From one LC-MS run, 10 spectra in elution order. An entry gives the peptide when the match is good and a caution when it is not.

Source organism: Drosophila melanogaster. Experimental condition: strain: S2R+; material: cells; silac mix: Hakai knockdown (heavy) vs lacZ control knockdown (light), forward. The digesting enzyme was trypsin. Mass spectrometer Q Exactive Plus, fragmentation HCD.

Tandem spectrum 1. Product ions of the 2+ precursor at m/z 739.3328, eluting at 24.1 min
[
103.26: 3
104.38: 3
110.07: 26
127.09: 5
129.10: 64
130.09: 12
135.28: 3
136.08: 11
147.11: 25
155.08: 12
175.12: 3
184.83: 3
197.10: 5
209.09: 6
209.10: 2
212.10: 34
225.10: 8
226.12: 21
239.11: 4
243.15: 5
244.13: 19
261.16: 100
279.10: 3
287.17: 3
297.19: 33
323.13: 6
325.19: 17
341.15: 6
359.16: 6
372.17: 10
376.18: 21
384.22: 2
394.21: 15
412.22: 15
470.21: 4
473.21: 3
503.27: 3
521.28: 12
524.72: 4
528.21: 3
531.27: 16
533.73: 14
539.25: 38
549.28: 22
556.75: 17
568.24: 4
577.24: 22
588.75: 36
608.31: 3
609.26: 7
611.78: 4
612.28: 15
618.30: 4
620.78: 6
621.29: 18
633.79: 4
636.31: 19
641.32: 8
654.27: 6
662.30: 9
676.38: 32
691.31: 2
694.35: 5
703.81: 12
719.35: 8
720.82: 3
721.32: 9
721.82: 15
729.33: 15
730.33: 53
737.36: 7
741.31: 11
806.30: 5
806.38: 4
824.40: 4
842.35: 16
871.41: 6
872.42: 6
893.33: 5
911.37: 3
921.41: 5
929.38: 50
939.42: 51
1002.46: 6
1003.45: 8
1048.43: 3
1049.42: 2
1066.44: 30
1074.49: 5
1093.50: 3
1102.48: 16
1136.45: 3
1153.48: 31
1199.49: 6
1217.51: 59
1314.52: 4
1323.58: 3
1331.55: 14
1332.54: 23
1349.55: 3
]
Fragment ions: 147.11 y1, 261.16 y2, 376.18 y3, 539.25 y4, 654.27 y5, 741.31 y6, 842.35 y7, 929.38 y8, 1066.44 y9, 533.73 y9++, 1153.48 y10, 577.24 y10++, 633.79 y11++, 1323.58 y12, 662.30 y12++, 155.08 b2, 212.10 b3, 325.19 b4, 412.22 b5, 549.28 b6, 636.31 b7, 737.36 b8, 824.40 b9, 939.42 b10, 470.21 b10++, 1102.48 b11, 1217.51 b12, 609.26 b12++, 1331.55 b13, 129.10 y1-H2O, 130.09 y1-NH3, 243.15 y2-H2O, 244.13 y2-NH3, 359.16 y3-NH3, 911.37 y8-H2O, 1048.43 y9-H2O, 1049.42 y9-NH3, 524.72 y9-H2O++, 1136.45 y10-NH3, 568.24 y10-H2O++, 394.21 b5-H2O, 531.27 b6-H2O, 618.30 b7-H2O, 719.35 b8-H2O, 806.38 b9-H2O, 921.41 b10-H2O, 1199.49 b12-H2O, 1314.52 b13-NH3, 127.09 a2, 297.19 a4, 384.22 a5, 521.28 a6, 608.31 a7, 1074.49 a11, 730.33 precursor-H2O++, 197.10 int(SH-CO), 225.10 int(SH), 279.10 int(DY), 110.07 imm H, 136.08 imm Y
Hits:
* (+26.02)-AGGLSHSTSDYDNK (low, 60%)

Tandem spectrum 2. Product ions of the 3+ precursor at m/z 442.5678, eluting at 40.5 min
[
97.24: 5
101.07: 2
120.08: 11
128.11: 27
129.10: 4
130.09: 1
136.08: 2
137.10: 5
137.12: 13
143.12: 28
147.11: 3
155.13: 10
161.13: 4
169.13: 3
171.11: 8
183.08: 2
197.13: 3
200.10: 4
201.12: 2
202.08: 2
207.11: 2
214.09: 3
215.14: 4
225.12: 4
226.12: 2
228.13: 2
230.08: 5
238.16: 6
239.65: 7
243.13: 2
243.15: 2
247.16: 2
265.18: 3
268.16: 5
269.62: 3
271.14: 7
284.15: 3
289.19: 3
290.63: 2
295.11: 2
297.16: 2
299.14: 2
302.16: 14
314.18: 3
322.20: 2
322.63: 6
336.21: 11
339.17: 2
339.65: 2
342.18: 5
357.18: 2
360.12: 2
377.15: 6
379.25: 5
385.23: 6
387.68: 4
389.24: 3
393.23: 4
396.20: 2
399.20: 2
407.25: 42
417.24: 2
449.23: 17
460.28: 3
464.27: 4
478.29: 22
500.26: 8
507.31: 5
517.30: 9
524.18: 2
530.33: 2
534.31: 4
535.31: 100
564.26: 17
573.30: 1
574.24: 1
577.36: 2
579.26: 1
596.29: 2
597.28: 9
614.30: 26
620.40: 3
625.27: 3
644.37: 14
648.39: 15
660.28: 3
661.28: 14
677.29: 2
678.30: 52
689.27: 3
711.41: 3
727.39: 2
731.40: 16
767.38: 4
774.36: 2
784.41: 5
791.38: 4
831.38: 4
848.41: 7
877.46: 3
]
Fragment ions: 155.13 y1, 302.16 y2, 449.23 y3, 564.26 y4, 678.30 y5, 339.65 y5++, 791.38 y6, 396.20 y6++, 848.41 y7, 265.18 b3, 336.21 b4, 407.25 b5, 478.29 b6, 239.65 b6++, 535.31 b7, 268.16 b7++, 648.39 b8, 877.46 b10, 137.12 y1-H2O, 238.16 y2-CH4SO, 284.15 y2-H2O, 385.23 y3-CH4SO, 500.26 y4-CH4SO, 614.30 y5-CH4SO, 660.28 y5-H2O, 661.28 y5-NH3, 727.39 y6-CH4SO, 774.36 y6-NH3, 387.68 y6-NH3++, 784.41 y7-CH4SO, 831.38 y7-NH3, 247.16 b3-H2O, 389.24 b5-H2O, 460.28 b6-H2O, 517.30 b7-H2O, 379.25 a5, 507.31 a7, 620.40 a8, 143.12 int(GL-CO), 171.11 int(GL), 200.10 int(GAA), 202.08 int(ND-CO), 228.13 int(LN), 230.08 int(ND), 271.14 int(GAAA), 295.11 int(FM(+15.99)), 377.15 int(NDF), 524.18 int(NDFM(+15.99)), 120.08 imm F
Hits:
* K(+8.01)GAAAAGLNDFM(+15.99)K(+8.01) (high, 99%)
Monoisotopic mass: 1324.6780 Da | Error: +2.7 ppm | Backbone bonds with an ion: 10 of 12 | From protein: Stress-induced-phosphoprotein 1 (Stip1, Q9VPN5) | Location: 78-90 | Order taken from the database: K1-A3

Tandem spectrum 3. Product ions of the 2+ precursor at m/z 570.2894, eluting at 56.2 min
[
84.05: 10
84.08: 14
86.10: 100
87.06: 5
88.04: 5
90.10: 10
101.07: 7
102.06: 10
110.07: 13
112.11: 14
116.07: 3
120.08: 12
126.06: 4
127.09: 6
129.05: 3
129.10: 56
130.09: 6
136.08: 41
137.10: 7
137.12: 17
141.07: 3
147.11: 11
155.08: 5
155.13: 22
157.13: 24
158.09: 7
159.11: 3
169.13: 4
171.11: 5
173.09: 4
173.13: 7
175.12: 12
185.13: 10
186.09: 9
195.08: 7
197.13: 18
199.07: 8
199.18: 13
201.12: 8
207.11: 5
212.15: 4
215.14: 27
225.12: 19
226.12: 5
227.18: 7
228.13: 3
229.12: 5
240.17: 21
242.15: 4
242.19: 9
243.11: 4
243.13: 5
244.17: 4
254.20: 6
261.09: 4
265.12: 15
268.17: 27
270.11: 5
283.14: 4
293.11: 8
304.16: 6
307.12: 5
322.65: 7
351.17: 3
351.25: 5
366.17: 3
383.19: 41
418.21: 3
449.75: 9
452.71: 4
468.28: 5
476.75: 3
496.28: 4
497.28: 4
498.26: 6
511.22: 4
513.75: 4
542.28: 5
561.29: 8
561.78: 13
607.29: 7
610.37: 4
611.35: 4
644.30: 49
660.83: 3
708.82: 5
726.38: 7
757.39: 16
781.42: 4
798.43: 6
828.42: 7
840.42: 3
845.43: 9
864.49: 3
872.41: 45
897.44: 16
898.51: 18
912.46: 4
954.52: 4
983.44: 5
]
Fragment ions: nothing assigned
Hits: unassigned

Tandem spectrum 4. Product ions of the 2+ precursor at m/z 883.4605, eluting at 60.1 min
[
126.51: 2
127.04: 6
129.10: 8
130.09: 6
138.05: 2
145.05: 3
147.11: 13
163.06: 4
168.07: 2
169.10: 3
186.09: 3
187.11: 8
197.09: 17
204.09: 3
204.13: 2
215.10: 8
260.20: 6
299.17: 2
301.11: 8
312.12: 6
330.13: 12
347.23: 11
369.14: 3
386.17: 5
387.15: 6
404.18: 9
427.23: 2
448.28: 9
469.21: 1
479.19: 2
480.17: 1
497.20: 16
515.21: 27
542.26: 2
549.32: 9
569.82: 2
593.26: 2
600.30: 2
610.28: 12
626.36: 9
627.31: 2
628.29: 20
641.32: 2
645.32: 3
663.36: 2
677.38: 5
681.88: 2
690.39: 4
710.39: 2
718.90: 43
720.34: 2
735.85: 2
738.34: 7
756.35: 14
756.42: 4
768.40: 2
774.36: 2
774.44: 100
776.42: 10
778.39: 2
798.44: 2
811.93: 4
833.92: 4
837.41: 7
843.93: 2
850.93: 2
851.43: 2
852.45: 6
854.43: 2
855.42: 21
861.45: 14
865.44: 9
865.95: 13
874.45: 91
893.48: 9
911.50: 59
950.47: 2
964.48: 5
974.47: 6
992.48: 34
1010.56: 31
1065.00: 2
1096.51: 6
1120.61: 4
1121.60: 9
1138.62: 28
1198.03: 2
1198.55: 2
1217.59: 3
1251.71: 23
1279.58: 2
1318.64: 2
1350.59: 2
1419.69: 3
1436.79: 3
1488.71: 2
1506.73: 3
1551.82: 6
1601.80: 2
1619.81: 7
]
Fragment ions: 147.11 y1, 260.20 y2, 347.23 y3, 448.28 y4, 549.32 y5, 677.38 y6, 774.44 y7, 911.50 y8, 1010.56 y9, 1138.62 y10, 569.82 y10++, 1251.71 y11, 626.36 y11++, 690.39 y12++, 1436.79 y13, 718.90 y13++, 1551.82 y14, 776.42 y14++, 811.93 y15++, 215.10 b2, 330.13 b3, 387.15 b4, 515.21 b5, 628.29 b6, 756.35 b7, 855.42 b8, 992.48 b9, 1217.59 b11, 1318.64 b12, 1419.69 b13, 1506.73 b14, 1619.81 b15, 129.10 y1-H2O, 130.09 y1-NH3, 756.42 y7-H2O, 893.48 y8-H2O, 1120.61 y10-H2O, 1121.60 y10-NH3, 681.88 y12-NH3++, 710.39 y13-NH3++, 197.09 b2-H2O, 312.12 b3-H2O, 369.14 b4-H2O, 497.20 b5-H2O, 610.28 b6-H2O, 738.34 b7-H2O, 837.41 b8-H2O, 974.47 b9-H2O, 600.30 b11-H2O++, 1488.71 b14-H2O, 1601.80 b15-H2O, 187.11 a2, 964.48 a9, 874.45 precursor-H2O++, 186.09 int(GQ), 299.17 int(GQL), 301.11 int(DGQ), 427.23 int(GQLQ)
Hits:
* (+42.01)-TADGQLQVHPQTTSLK (medium, 80%)

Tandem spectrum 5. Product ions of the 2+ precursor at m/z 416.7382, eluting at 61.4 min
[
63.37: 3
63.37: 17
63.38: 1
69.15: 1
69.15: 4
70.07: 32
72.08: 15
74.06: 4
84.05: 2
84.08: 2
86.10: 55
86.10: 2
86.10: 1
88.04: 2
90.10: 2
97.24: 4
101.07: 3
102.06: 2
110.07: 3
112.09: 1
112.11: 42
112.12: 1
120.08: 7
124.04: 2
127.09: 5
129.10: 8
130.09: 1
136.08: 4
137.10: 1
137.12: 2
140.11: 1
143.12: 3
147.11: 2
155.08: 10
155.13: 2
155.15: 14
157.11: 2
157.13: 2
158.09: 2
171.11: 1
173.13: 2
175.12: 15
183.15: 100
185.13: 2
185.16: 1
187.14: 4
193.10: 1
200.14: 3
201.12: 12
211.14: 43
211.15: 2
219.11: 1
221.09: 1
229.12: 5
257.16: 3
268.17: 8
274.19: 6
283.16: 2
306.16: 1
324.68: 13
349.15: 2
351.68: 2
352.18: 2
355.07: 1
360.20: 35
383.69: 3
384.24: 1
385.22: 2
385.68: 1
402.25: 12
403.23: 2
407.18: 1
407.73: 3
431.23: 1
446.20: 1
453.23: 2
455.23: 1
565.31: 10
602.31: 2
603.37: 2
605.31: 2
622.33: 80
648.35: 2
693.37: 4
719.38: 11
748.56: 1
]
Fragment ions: 175.12 y1, 274.19 y2, 402.25 y3, 565.31 y4, 283.16 y4++, 622.33 y5, 693.37 y6, 140.11 b1, 211.14 b2, 268.17 b3, 431.23 b4, 157.11 y1-H2O, 158.09 y1-NH3, 257.16 y2-NH3, 384.24 y3-H2O, 385.22 y3-NH3, 605.31 y5-NH3, 112.11 a1, 183.15 a2, 403.23 a4, 407.73 precursor-H2O++, 193.10 int(GY-CO), 221.09 int(GY), 349.15 int(GYQ), 72.08 imm V, 84.05 imm Q-NH3, 86.10 imm L/I, 101.07 imm Q, 112.09 imm R-NH3, 136.08 imm Y
Hits:
* (+26.02)-LAGYQVR (medium, 80%)

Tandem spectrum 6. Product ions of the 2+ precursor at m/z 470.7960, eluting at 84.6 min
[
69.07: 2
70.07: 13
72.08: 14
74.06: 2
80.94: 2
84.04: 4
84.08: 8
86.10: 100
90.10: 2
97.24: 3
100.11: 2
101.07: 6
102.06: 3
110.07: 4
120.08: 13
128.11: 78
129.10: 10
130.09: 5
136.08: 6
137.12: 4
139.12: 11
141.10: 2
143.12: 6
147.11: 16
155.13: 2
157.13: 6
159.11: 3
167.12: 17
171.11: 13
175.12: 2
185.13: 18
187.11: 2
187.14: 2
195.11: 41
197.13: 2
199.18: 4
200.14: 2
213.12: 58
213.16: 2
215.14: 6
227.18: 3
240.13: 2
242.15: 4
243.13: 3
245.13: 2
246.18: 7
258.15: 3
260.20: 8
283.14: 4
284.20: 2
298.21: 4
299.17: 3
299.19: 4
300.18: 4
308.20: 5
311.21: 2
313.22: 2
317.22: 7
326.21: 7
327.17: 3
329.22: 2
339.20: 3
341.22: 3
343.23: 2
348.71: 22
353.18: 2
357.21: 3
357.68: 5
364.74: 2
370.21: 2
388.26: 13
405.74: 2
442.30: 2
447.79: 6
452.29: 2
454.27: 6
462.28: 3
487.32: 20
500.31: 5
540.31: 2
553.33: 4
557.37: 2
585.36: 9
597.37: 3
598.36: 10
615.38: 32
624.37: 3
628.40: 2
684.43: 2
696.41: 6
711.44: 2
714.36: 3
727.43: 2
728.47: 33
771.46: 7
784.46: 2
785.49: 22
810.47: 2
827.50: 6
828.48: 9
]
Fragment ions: 147.11 y1, 246.18 y2, 317.22 y3, 388.26 y4, 487.32 y5, 615.38 y6, 308.20 y6++, 728.47 y7, 364.74 y7++, 785.49 y8, 213.12 b2, 326.21 b3, 454.27 b4, 553.33 b5, 624.37 b6, 129.10 y1-H2O, 130.09 y1-NH3, 598.36 y6-NH3, 711.44 y7-NH3, 195.11 b2-H2O, 128.11 a1, 185.13 a2, 298.21 a3, 462.28 precursor-NH3++, 143.12 int(GL-CO), 171.11 int(GL), 242.15 int(LQ), 299.17 int(GLQ), 341.22 int(LQV), 370.21 int(QVAA), 72.08 imm V, 84.04 imm Q-NH3, 84.08 imm K-NH3, 86.10 imm L/I, 101.07 imm Q
Hits:
* (+42.01)-IGLQVAAVK (medium, 80%)

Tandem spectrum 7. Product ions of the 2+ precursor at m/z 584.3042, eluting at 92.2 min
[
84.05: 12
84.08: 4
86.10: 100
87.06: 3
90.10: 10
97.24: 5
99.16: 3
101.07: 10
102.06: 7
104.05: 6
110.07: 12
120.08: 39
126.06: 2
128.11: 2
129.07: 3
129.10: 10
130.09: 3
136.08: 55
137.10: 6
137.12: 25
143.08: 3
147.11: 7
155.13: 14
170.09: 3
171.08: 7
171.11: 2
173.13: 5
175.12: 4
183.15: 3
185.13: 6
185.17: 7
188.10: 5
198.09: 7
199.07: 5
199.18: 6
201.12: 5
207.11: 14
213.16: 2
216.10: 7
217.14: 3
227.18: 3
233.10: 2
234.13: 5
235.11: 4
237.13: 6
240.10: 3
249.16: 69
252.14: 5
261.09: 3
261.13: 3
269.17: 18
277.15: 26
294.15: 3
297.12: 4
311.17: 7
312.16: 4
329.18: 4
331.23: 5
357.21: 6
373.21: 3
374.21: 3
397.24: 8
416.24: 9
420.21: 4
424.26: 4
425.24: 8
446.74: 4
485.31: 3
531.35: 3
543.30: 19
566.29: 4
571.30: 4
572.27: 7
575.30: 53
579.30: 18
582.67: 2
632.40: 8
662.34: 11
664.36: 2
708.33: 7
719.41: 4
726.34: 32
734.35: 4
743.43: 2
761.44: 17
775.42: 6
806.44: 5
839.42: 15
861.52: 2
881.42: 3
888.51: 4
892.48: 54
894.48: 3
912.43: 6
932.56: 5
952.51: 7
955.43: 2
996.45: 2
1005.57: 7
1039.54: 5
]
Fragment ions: 155.13 y1, 269.17 y2, 416.24 y3, 579.30 y4, 726.34 y5, 839.42 y6, 420.21 y6++, 952.51 y7, 1039.54 y8, 216.10 b2, 329.18 b3, 137.12 y1-H2O, 252.14 y2-NH3, 662.34 y5-CH4SO, 775.42 y6-CH4SO, 888.51 y7-CH4SO, 198.09 b2-H2O, 199.07 b2-NH3, 311.17 b3-H2O, 312.16 b3-NH3, 424.26 b4-H2O, 425.24 b4-NH3, 571.30 b5-H2O, 572.27 b5-NH3, 734.35 b6-H2O, 881.42 b7-H2O, 996.45 b8-NH3, 101.07 a1, 188.10 a2, 575.30 precursor-H2O++, 173.13 int(SL-CO), 199.18 int(LI-CO), 201.12 int(SL), 227.18 int(LI), 261.13 int(IM(+15.99)), 374.21 int(LIM(+15.99)), 84.05 imm Q-NH3, 86.10 imm L/I, 87.06 imm N, 104.05 imm M, 120.08 imm F, 136.08 imm Y
Hits:
* QSLIM(+15.99)YFNK(+8.01) (high, 99%)
Monoisotopic mass: 1166.5885 Da | Error: +4.5 ppm | Backbone bonds with an ion: 8 of 8 | Order taken from the database: none

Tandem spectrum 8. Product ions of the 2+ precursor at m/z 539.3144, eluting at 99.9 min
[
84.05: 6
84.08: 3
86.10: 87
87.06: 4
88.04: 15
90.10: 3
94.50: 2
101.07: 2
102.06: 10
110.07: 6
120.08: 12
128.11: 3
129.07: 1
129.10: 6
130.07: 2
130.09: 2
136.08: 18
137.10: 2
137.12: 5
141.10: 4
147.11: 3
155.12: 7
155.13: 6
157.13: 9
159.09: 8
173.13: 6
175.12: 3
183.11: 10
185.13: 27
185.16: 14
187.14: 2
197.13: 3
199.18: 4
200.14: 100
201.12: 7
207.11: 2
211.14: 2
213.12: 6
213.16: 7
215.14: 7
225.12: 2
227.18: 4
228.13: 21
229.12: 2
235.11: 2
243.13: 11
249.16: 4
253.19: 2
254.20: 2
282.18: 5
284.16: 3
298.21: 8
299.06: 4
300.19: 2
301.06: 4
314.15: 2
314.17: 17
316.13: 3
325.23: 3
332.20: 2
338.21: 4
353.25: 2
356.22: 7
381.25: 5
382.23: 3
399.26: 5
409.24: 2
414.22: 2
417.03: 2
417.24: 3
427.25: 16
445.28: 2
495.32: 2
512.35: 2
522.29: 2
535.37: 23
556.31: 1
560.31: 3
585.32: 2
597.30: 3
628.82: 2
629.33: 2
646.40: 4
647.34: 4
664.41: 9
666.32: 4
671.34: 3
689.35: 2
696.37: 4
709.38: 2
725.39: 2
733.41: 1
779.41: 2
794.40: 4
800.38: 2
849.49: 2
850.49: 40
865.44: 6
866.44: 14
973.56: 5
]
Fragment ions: 155.13 y1, 254.20 y2, 325.23 y3, 535.37 y5, 664.41 y6, 850.49 y7, 228.13 b2, 414.22 b3, 137.12 y1-H2O, 646.40 y6-H2O, 417.24 y7-NH3++, 87.06 a1, 200.14 a2, 157.13 int(LA-CO), 185.13 int(LA), 211.14 int(PL), 282.18 int(PLA), 316.13 int(WE), 381.25 int(PLAV), 84.05 imm E-H2O, 86.10 imm L/I, 102.06 imm E, 159.09 imm W
Hits:
* NIWEPLAVK(+8.01) (high, 99%)
Monoisotopic mass: 1076.6110 Da | Error: +3.0 ppm | Backbone bonds with an ion: 6 of 8 | From protein: T-complex protein 1 subunit gamma (CCT3, P48605) | Location: 493-501 | Order taken from the database: N1-I2, P5-L6

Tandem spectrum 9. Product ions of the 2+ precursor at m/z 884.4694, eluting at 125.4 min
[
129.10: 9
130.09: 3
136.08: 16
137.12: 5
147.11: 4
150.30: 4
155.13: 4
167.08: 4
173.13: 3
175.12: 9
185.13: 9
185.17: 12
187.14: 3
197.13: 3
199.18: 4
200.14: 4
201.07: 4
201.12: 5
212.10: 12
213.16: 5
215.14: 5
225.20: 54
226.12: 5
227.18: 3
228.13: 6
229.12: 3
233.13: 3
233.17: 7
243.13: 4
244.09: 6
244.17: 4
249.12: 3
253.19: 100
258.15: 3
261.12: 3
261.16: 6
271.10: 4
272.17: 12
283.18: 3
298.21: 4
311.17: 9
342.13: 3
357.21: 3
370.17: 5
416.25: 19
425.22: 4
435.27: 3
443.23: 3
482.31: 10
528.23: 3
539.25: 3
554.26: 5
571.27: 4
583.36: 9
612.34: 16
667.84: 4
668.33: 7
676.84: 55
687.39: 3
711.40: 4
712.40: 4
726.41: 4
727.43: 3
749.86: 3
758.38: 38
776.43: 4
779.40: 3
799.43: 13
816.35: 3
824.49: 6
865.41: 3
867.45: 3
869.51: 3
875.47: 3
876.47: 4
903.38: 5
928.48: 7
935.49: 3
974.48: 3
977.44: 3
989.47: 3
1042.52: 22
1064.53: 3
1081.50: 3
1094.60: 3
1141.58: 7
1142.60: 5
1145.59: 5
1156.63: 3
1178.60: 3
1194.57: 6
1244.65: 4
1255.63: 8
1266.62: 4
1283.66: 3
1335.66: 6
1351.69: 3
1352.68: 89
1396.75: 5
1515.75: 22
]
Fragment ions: 175.12 y1, 272.17 y2, 482.31 y4, 583.36 y5, 712.40 y6, 799.43 y7, 928.48 y8, 1042.52 y9, 1141.58 y10, 1255.63 y11, 1352.68 y12, 676.84 y12++, 1515.75 y13, 758.38 y13++, 253.19 b2, 416.25 b3, 726.41 b6, 1335.66 y12-NH3, 667.84 y12-H2O++, 668.33 y12-NH3++, 749.86 y13-NH3++, 225.20 a2, 875.47 precursor-H2O++, 212.10 int(PN), 233.13 int(YP-CO), 244.09 int(NE), 261.12 int(YP), 311.17 int(PNV), 425.22 int(PNVN), 554.26 int(PNVNE), 136.08 imm Y
Hits:
* (+26.02)-LLYPNVNESETPLPR (fairly high, 85%)
Monoisotopic mass: 1766.9203 Da | Error: +2.2 ppm | Backbone bonds with an ion: 12 of 14 | Order taken from the database: L1-L2, P12-L13

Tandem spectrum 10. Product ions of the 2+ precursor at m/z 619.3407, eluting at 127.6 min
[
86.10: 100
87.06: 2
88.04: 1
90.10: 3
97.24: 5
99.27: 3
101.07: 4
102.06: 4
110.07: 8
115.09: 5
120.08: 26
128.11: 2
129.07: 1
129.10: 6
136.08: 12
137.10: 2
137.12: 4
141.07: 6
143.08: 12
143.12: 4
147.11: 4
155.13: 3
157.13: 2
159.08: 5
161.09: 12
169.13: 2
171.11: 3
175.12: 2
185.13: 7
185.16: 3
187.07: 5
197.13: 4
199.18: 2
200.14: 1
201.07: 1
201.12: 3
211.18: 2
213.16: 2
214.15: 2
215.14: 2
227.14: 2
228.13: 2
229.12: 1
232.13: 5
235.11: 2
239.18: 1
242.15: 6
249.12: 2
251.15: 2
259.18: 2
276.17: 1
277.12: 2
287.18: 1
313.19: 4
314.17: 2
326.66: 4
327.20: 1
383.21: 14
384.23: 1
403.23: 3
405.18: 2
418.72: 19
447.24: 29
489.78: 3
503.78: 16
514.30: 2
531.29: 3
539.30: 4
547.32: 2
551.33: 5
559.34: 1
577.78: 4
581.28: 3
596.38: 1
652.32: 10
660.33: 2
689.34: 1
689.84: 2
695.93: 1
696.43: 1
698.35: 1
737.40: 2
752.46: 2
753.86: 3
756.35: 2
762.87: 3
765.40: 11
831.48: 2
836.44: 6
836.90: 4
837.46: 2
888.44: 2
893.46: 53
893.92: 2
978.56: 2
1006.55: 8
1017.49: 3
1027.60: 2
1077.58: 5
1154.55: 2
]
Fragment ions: 161.09 y2, 232.13 y3, 581.28 b5, 652.32 b6, 326.66 b6++, 765.40 b7, 383.21 b7++, 836.44 b8, 418.72 b8++, 893.46 b9, 447.24 b9++, 1006.55 b10, 503.78 b10++, 1077.58 b11, 539.30 b11++, 143.08 y2-H2O, 327.20 y4-H2O, 978.56 a10, 129.07 int(AG), 143.12 int(GI-CO), 157.13 int(AI-CO), 171.11 int(GI), 185.13 int(AI), 242.15 int(IAG), 313.19 int(QAI), 86.10 imm L/I, 101.07 imm Q, 110.07 imm H, 120.08 imm F
Hits:
* (+26.02)-HFAAQAIAGIAAA (low, 40%)